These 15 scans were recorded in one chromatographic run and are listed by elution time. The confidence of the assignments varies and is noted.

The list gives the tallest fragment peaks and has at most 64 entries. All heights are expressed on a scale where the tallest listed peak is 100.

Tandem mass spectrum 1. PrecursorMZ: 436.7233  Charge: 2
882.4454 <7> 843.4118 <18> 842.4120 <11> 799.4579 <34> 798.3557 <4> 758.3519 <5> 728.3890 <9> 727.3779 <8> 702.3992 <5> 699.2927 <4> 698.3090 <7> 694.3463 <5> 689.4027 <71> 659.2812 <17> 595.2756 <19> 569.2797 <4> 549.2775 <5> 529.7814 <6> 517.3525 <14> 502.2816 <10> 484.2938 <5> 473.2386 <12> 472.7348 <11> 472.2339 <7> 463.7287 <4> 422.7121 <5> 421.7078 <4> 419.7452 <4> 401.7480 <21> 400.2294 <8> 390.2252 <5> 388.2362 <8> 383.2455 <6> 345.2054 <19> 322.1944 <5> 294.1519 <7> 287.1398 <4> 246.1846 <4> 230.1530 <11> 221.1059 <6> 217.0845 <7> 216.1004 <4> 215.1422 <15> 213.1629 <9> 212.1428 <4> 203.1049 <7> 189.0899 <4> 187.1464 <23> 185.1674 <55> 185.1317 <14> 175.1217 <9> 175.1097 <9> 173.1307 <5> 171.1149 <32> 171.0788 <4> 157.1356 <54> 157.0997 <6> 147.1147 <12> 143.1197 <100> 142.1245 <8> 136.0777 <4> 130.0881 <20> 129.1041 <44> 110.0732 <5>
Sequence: LVDSYM[+15.9949]K at M+1, leaning
Observed mass: 871.432 Da (M+1 peak)
Explained peaks: 147.1147 -> y1, 294.1519 -> y2, 659.2812 -> y5, 758.3519 -> y6, 213.1629 -> b2, 129.1041 -> y1-H2O, 130.0881 -> y1-NH3, 230.1530 -> y2-CH4SO, 694.3463 -> y6-CH4SO, 185.1674 -> a2, 136.0777 -> immonium Y

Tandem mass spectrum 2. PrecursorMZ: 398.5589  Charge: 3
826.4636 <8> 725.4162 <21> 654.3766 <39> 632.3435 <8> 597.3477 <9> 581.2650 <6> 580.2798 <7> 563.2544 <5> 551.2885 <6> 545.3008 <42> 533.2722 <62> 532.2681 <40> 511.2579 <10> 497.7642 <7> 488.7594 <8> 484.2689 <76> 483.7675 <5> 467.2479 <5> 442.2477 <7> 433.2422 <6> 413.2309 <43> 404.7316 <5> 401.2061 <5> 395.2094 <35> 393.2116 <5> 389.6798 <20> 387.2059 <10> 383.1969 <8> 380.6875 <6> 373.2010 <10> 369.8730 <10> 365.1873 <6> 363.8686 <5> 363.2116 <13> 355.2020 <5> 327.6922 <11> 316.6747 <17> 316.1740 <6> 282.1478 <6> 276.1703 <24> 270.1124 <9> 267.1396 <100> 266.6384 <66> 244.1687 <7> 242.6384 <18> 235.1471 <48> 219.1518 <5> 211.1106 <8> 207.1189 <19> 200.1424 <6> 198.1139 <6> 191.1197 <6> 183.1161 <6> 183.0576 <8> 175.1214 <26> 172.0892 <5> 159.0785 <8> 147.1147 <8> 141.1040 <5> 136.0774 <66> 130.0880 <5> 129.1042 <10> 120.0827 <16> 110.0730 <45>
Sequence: NITGT[-18.0106]AGIAHTR, tentative; NIT[-18.0106]GTAGIAHTR, tentative
The doubt is over which residue is modified.
Observed mass: 1192.655 Da
Explained peaks (top candidate): 175.1214 -> y1, 276.1703 -> y2, 413.2309 -> y3, 207.1189 -> y3(2+), 484.2689 -> y4, 242.6384 -> y4(2+), 654.3766 -> y6, 327.6922 -> y6(2+), 725.4162 -> y7, 363.2116 -> y7(2+), 404.7316 -> y8(2+), 433.2422 -> y9(2+), 483.7675 -> y10(2+), 198.1139 -> y3-H2O(2+), 211.1106 -> b2-NH3, 580.2798 -> b7-NH3, 200.1424 -> a2, 355.2020 -> internal ITGT[-18.0106], 110.0730 -> immonium H

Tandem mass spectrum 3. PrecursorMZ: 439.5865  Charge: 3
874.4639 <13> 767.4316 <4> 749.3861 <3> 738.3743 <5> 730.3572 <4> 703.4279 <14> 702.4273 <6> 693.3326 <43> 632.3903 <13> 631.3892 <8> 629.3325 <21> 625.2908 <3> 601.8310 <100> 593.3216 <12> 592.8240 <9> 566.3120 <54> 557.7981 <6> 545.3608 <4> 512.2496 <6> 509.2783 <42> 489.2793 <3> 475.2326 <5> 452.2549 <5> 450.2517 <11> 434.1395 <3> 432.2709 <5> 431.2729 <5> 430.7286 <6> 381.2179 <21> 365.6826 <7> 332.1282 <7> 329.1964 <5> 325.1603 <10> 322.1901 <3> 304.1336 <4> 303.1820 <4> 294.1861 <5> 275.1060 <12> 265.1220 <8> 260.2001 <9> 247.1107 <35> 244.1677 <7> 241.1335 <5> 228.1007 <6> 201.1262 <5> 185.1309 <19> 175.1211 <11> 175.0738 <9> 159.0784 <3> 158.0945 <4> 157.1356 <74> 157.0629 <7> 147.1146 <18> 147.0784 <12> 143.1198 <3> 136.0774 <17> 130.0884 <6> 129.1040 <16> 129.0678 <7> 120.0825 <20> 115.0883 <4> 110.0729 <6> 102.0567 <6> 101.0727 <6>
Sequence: IATRPNNVQFR at M+1, confident
PTMs: none
Observed mass: 1315.738 Da (M+1 peak)
Residues whose order the peaks leave open: T3-R4, P5-N7
Explained peaks: 175.1211 -> y1, 322.1901 -> y2, 450.2517 -> y3, 874.4639 -> y7, 566.3120 -> y9(2+), 601.8310 -> y10(2+), 185.1309 -> b2, 767.4316 -> b7, 158.0945 -> y1-NH3, 557.7981 -> y9-NH3(2+), 592.8240 -> y10-H2O(2+), 593.3216 -> y10-NH3(2+), 157.1356 -> a2, 329.1964 -> internal ATR, 101.0727 -> immonium Q, 120.0825 -> immonium F

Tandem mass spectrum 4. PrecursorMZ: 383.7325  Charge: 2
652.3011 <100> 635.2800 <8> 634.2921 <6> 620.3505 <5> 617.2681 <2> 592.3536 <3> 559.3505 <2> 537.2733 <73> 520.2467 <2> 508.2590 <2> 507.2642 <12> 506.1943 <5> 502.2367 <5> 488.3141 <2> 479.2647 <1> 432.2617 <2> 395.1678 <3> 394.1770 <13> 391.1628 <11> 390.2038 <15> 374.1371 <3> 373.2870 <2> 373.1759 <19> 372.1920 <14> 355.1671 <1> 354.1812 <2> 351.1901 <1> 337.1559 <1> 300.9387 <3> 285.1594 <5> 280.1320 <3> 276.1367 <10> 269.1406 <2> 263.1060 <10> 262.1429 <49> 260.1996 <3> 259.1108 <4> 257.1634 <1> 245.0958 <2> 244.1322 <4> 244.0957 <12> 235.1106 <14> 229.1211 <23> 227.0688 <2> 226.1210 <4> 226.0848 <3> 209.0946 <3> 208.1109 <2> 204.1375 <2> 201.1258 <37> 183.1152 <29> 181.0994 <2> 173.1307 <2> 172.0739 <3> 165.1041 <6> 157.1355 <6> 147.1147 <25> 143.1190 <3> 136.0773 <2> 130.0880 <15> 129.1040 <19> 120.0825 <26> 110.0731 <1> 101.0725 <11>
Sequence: QPAD[-18.0106]IIK, doubtful
Observed mass: 765.450 Da
Explained peaks: 147.1147 -> y1, 260.1996 -> y2, 373.2870 -> y3, 226.1210 -> b2, 394.1770 -> b4, 507.2642 -> b5, 620.3505 -> b6, 129.1040 -> y1-H2O, 130.0880 -> y1-NH3, 208.1109 -> b2-H2O, 209.0946 -> b2-NH3, 280.1320 -> b3-NH3, 101.0725 -> a1, 479.2647 -> a5, 592.3536 -> a6

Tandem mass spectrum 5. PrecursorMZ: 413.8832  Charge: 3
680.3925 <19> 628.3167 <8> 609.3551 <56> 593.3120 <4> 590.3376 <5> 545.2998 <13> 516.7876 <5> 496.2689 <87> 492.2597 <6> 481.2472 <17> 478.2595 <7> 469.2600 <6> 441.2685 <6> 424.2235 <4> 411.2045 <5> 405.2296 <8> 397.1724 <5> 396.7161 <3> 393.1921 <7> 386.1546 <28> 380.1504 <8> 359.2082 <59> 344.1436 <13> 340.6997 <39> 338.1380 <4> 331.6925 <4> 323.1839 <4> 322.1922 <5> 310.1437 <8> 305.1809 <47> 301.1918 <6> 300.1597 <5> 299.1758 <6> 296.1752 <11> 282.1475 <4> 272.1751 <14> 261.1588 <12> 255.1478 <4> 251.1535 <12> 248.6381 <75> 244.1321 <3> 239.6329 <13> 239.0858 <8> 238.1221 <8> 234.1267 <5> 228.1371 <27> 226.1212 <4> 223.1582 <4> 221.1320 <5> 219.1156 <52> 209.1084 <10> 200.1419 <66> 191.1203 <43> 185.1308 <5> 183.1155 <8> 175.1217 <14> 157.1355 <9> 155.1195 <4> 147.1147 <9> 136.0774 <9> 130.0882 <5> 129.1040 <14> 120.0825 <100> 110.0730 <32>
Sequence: AHTTVTFGYNK at M+1, fairly confident
PTMs: none
Observed mass: 1238.628 Da (M+1 peak)
Residues whose order the peaks leave open: A1-H2, V5-T6
Explained peaks: 147.1147 -> y1, 261.1588 -> y2, 424.2235 -> y3, 481.2472 -> y4, 628.3167 -> y5, 209.1084 -> b2, 411.2045 -> b4, 129.1040 -> y1-H2O, 130.0882 -> y1-NH3, 244.1321 -> y2-NH3, 393.1921 -> b4-H2O, 492.2597 -> b5-H2O, 593.3120 -> b6-H2O, 110.0730 -> immonium H, 120.0825 -> immonium F, 136.0774 -> immonium Y

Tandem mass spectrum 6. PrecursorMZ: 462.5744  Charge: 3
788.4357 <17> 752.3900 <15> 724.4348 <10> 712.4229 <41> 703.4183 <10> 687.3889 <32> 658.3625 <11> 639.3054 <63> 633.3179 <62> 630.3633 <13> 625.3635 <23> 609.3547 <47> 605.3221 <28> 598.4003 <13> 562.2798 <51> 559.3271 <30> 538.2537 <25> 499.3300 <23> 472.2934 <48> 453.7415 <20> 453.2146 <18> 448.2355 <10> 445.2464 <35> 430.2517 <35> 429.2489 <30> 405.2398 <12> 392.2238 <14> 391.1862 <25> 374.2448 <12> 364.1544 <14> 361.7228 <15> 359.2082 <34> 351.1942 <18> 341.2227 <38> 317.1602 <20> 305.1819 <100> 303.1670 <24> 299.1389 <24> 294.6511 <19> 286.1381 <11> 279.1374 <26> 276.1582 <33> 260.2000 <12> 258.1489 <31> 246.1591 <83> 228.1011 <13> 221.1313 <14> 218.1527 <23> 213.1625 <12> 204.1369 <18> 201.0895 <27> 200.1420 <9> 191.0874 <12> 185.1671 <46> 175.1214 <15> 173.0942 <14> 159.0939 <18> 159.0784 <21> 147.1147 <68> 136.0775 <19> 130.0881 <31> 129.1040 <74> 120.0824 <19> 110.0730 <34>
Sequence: YRQNALTFDEK at M+1, confident
PTMs: none
Observed mass: 1384.701 Da (M+1 peak)
Residues whose order the peaks leave open: Y1-Q3
Explained peaks: 147.1147 -> y1, 276.1582 -> y2, 391.1862 -> y3, 538.2537 -> y4, 639.3054 -> y5, 752.3900 -> y6, 448.2355 -> b3, 562.2798 -> b4, 633.3179 -> b5, 317.1602 -> b5(2+), 129.1040 -> y1-H2O, 130.0881 -> y1-NH3, 258.1489 -> y2-H2O, 605.3221 -> a5, 364.1544 -> internal TFD, 120.0824 -> immonium F, 136.0775 -> immonium Y

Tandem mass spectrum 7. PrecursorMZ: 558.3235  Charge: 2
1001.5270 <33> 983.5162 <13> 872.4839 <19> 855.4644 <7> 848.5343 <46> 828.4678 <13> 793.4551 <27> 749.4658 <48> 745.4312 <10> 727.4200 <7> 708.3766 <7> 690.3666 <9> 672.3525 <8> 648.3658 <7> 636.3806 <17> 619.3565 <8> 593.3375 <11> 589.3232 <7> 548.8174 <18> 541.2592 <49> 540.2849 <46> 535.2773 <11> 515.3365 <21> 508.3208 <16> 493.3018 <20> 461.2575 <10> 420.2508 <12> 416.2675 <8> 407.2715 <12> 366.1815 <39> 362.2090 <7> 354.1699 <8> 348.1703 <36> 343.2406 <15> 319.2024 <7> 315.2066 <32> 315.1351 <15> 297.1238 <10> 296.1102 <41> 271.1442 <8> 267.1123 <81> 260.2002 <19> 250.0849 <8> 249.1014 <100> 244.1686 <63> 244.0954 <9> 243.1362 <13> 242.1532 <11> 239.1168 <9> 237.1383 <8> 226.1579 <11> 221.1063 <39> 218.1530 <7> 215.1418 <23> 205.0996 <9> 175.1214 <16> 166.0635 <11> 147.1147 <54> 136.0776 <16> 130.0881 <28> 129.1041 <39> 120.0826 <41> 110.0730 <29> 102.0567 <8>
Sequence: EHVIQTFLK at M+1, confident
PTMs: none
Observed mass: 1114.632 Da (M+1 peak)
Residues whose order the peaks leave open: none
Explained peaks: 147.1147 -> y1, 260.2002 -> y2, 407.2715 -> y3, 508.3208 -> y4, 636.3806 -> y5, 749.4658 -> y6, 848.5343 -> y7, 493.3018 -> y8(2+), 267.1123 -> b2, 366.1815 -> b3, 708.3766 -> b6, 129.1041 -> y1-H2O, 130.0881 -> y1-NH3, 619.3565 -> y5-NH3, 249.1014 -> b2-H2O, 348.1703 -> b3-H2O, 461.2575 -> b4-H2O, 589.3232 -> b5-H2O, 690.3666 -> b6-H2O, 102.0567 -> a1, 239.1168 -> a2, 548.8174 -> p-H2O(2+), 237.1383 -> internal HV, 242.1532 -> internal IQ, 110.0730 -> immonium H, 120.0826 -> immonium F

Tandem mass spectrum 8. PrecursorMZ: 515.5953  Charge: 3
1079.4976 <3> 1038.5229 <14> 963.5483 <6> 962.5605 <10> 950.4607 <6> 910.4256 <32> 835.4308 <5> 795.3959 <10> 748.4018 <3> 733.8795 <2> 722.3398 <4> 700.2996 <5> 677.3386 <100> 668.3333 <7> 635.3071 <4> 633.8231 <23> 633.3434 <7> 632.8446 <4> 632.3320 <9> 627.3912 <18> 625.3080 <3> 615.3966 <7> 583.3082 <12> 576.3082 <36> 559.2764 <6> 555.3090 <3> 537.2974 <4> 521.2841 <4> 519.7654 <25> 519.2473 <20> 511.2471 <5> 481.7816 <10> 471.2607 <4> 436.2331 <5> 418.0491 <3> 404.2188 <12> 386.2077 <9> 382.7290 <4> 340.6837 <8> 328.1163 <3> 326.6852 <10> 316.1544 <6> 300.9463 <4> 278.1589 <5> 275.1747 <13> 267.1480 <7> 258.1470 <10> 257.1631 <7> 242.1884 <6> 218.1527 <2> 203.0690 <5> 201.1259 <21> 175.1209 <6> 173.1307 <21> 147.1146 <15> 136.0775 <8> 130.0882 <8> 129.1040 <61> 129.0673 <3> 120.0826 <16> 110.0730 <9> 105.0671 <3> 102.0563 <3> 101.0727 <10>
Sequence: SKSPALNFGYN[+0.9840]SMK, doubtful
Observed mass: 1543.764 Da
Explained peaks: 147.1146 -> y1, 700.2996 -> y6, 471.2607 -> b5, 129.1040 -> y1-H2O, 130.0882 -> y1-NH3, 340.6837 -> b7-H2O(2+), 625.3080 -> b12-H2O(2+), 275.1747 -> a3, 120.0826 -> immonium F, 136.0775 -> immonium Y

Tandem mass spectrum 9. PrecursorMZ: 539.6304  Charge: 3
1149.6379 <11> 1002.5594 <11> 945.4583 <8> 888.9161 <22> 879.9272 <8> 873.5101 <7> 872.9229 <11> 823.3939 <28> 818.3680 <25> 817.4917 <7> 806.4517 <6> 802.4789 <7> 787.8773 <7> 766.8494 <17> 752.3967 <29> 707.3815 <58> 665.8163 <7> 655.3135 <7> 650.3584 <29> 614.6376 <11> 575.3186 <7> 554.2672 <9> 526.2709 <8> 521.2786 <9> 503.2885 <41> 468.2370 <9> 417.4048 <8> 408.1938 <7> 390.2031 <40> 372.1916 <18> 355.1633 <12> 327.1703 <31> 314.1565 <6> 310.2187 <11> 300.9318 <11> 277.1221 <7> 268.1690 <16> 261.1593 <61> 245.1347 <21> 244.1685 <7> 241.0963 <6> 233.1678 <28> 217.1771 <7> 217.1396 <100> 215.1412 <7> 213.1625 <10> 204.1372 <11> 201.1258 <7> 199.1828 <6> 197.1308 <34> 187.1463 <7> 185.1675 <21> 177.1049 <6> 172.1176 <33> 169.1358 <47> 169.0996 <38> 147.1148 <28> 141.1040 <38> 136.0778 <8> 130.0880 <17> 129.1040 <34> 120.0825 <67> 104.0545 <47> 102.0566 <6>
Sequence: IGN[-17.0265]SLFEADKVELAK, leaning
Observed mass: 1615.869 Da
Explained peaks: 147.1148 -> y1, 802.4789 -> y7, 873.5101 -> y8, 1002.5594 -> y9, 1149.6379 -> y10, 575.3186 -> y10(2+), 752.3967 -> y14(2+), 355.1633 -> b4, 129.1040 -> y1-H2O, 130.0880 -> y1-NH3, 201.1258 -> y2-NH3, 327.1703 -> a4, 102.0566 -> immonium E, 120.0825 -> immonium F

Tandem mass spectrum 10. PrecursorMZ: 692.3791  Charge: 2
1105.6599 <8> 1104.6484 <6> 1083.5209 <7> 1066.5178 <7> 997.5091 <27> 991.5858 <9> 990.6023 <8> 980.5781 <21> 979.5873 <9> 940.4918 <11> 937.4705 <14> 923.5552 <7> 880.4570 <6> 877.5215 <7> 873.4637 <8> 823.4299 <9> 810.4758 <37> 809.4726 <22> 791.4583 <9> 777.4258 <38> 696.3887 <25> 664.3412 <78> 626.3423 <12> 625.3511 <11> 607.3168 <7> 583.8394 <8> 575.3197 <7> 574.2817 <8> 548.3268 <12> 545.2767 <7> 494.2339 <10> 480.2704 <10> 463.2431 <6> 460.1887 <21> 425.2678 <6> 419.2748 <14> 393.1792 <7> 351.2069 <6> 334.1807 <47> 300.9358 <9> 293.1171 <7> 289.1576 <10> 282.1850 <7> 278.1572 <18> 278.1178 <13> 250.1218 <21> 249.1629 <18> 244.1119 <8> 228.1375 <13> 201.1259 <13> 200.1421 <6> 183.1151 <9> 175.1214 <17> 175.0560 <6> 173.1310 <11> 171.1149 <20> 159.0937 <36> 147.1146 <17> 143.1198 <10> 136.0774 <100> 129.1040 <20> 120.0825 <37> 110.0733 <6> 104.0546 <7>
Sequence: TDWGIIAAEHLR at M+2, fairly confident
PTMs: none
Observed mass: 1382.744 Da (M+2 peak)
Residues whose order the peaks leave open: T1-W3, A8-E9, H10-L11
Explained peaks: 175.1214 -> y1, 425.2678 -> y3, 625.3511 -> y5, 696.3887 -> y6, 809.4726 -> y7, 979.5873 -> y9, 460.1887 -> b4, 791.4583 -> y7-H2O, 110.0733 -> immonium H, 159.0937 -> immonium W, 810.4758 -> y7 13C

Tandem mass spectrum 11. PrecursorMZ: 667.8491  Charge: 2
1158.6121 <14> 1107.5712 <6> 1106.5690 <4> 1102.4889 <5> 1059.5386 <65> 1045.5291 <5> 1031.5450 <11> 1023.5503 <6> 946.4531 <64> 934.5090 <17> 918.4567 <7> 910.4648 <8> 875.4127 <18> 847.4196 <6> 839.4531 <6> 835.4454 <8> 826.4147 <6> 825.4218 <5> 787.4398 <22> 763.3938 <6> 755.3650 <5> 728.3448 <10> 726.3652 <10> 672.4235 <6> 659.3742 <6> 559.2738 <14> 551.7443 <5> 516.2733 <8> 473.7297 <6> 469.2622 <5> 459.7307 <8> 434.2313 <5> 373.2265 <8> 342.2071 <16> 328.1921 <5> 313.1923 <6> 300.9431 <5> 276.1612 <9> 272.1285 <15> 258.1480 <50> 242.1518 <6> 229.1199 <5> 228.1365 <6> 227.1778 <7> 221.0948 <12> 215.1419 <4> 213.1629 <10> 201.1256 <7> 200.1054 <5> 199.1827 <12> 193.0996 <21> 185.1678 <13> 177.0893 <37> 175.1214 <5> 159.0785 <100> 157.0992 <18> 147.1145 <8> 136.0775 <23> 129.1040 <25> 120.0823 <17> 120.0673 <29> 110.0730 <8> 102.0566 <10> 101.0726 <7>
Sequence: GYLQEHFAIVGT, confident
PTMs: none
Precursor error: +12.7 ppm
Observed mass: 1333.684 Da
Termini: one end was not made by the enzyme
Residues whose order the peaks leave open: G1-Y2, L3-H6
Explained peaks: 120.0673 -> y1, 177.0893 -> y2, 276.1612 -> y3, 221.0948 -> b2, 728.3448 -> b6, 875.4127 -> b7, 946.4531 -> b8, 473.7297 -> b8(2+), 1059.5386 -> b9, 1158.6121 -> b10, 102.0566 -> y1-H2O, 159.0785 -> y2-H2O, 258.1480 -> y3-H2O, 193.0996 -> a2, 847.4196 -> a7, 918.4567 -> a8, 1031.5450 -> a9, 129.1040 -> internal VG-CO, 157.0992 -> internal VG, 185.1678 -> internal IV-CO, 213.1629 -> internal IV, 242.1518 -> internal LQ, 469.2622 -> internal HFAI, 101.0726 -> immonium Q, 110.0730 -> immonium H, 120.0823 -> immonium F, 136.0775 -> immonium Y

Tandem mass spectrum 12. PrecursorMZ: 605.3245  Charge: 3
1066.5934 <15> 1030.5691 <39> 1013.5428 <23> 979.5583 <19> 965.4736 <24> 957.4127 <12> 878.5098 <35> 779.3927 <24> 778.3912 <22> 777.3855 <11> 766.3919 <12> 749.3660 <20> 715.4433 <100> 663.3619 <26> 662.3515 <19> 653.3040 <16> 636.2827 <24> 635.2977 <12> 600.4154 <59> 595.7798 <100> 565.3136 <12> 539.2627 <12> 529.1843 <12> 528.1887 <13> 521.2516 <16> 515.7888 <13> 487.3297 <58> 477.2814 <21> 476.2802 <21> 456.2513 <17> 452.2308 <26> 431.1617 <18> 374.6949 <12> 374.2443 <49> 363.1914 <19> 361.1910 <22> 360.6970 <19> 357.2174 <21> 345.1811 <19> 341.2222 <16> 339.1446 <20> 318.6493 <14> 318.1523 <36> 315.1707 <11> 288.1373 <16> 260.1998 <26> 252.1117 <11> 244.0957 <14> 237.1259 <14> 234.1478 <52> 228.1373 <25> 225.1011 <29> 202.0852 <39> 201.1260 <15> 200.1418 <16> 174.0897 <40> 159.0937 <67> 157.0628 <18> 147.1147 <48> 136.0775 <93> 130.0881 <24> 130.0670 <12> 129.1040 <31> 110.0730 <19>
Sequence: unknown
Observed mass: 1812.952 Da

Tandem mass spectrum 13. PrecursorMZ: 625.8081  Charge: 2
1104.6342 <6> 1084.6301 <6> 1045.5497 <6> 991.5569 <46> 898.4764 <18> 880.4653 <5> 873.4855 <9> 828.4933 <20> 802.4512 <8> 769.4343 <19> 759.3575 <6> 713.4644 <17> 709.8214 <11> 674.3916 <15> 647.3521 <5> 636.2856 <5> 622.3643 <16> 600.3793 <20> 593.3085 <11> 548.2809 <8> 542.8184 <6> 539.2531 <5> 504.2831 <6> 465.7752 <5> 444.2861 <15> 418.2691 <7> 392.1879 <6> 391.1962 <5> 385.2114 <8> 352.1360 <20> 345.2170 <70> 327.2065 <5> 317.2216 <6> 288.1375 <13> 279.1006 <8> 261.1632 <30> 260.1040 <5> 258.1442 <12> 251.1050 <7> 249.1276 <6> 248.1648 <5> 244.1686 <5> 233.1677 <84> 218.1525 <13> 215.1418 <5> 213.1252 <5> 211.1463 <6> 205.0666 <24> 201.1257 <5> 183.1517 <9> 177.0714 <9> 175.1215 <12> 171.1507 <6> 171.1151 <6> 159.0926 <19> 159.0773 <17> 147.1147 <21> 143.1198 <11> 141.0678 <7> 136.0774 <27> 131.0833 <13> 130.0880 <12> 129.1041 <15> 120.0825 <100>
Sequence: M[+15.9949]GFEFGFTVAK at M+1, confident
PTMs: oxidation on M1
Observed mass: 1249.602 Da (M+1 peak)
Residues whose order the peaks leave open: M1-G2, G6-F7
Explained peaks: 147.1147 -> y1, 218.1525 -> y2, 317.2216 -> y3, 418.2691 -> y4, 622.3643 -> y6, 769.4343 -> y7, 898.4764 -> y8, 1045.5497 -> y9, 205.0666 -> b2, 352.1360 -> b3, 129.1041 -> y1-H2O, 130.0880 -> y1-NH3, 201.1257 -> y2-NH3, 880.4653 -> y8-H2O, 141.0678 -> b2-CH4SO, 288.1375 -> b3-CH4SO, 177.0714 -> a2, 593.3085 -> p-CH4SO(2+), 120.0825 -> immonium F

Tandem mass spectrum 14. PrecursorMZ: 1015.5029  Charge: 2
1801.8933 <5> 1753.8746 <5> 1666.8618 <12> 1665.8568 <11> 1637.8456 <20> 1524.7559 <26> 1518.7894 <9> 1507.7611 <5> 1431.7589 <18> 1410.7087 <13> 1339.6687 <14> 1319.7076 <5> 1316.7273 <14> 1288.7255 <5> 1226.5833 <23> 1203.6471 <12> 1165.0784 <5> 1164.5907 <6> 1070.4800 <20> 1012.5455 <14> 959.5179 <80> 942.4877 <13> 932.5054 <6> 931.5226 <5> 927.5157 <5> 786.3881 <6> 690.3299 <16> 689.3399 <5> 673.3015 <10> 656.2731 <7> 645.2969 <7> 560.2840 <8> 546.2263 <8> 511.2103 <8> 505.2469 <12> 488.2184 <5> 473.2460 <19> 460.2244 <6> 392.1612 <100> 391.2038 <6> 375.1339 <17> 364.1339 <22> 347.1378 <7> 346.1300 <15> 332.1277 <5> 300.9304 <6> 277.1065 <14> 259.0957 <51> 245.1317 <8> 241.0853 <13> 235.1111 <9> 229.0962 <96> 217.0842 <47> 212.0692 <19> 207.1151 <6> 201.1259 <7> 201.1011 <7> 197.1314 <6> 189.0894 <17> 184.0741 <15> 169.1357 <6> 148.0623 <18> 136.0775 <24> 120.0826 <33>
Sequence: NNYLNALRPFLDSFSEE at M+1, confident
PTMs: none
Observed mass: 2028.991 Da (M+1 peak)
Residues whose order the peaks leave open: P9-F10
Explained peaks: 148.0623 -> y1, 277.1065 -> y2, 511.2103 -> y4, 1070.4800 -> y9, 1226.5833 -> y10, 1339.6687 -> y11, 1410.7087 -> y12, 1524.7559 -> y13, 1637.8456 -> y14, 229.0962 -> b2, 392.1612 -> b3, 505.2469 -> b4, 690.3299 -> b6, 959.5179 -> b8, 1203.6471 -> b10, 1316.7273 -> b11, 1431.7589 -> b12, 1518.7894 -> b13, 1665.8568 -> b14, 259.0957 -> y2-H2O, 346.1300 -> y3-H2O, 212.0692 -> b2-NH3, 375.1339 -> b3-NH3, 488.2184 -> b4-NH3, 673.3015 -> b6-NH3, 786.3881 -> b7-NH3, 942.4877 -> b8-NH3, 201.1011 -> a2, 931.5226 -> a8, 1288.7255 -> a11, 189.0894 -> internal SE-CO, 207.1151 -> internal SF-CO, 217.0842 -> internal SE, 235.1111 -> internal SF, 245.1317 -> internal PF, 391.2038 -> internal NYL, 473.2460 -> internal PFLD, 120.0826 -> immonium F, 136.0775 -> immonium Y, 1666.8618 -> b14 13C

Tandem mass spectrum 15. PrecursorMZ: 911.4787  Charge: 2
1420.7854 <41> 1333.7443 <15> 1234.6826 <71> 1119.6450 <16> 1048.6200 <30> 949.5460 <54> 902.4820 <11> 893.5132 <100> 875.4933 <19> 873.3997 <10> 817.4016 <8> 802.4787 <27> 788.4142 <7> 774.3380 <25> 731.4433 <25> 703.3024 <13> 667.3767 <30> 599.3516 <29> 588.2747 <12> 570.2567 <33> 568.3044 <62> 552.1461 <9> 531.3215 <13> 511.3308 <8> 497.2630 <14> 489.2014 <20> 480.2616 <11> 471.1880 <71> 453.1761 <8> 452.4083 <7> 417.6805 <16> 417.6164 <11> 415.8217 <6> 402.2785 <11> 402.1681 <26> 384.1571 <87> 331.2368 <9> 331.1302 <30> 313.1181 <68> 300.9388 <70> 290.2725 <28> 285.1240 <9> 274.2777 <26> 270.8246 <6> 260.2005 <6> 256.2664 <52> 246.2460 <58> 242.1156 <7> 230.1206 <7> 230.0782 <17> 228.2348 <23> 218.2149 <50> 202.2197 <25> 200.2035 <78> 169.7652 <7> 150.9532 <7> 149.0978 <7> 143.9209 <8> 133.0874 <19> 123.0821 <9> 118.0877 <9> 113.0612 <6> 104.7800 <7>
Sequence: [+43.0058]-DATASVDAVFASIEAALK, fairly confident
PTMs: carbamylation on the N-terminus
Precursor error: +14.9 ppm
Observed mass: 1820.943 Da
Residues whose order the peaks leave open: D1-A2, S12-I13, L17-K18
Explained peaks: 260.2005 -> y2, 331.2368 -> y3, 402.2785 -> y4, 531.3215 -> y5, 731.4433 -> y7, 802.4787 -> y8, 949.5460 -> y9, 1048.6200 -> y10, 1119.6450 -> y11, 1234.6826 -> y12, 1333.7443 -> y13, 667.3767 -> y13(2+), 1420.7854 -> y14, 230.0782 -> b2, 331.1302 -> b3, 402.1681 -> b4, 489.2014 -> b5, 588.2747 -> b6, 703.3024 -> b7, 774.3380 -> b8, 873.3997 -> b9, 788.4142 -> y16-NH3(2+), 313.1181 -> b3-H2O, 384.1571 -> b4-H2O, 471.1880 -> b5-H2O, 570.2567 -> b6-H2O, 902.4820 -> p-H2O(2+)

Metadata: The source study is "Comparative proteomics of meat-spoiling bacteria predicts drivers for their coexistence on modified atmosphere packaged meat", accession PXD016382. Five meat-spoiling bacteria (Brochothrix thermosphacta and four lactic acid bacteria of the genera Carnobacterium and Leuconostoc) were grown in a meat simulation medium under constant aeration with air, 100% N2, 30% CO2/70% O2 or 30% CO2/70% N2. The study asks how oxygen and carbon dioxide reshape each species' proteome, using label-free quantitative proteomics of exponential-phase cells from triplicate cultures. Experimental condition: material: bacterial cells; medium: meat simulation medium; time: exponential growth phase. Proteolytic enzyme: trypsin. For these measurements the instrument was Q Exactive HF-X and fragmentation was done by HCD.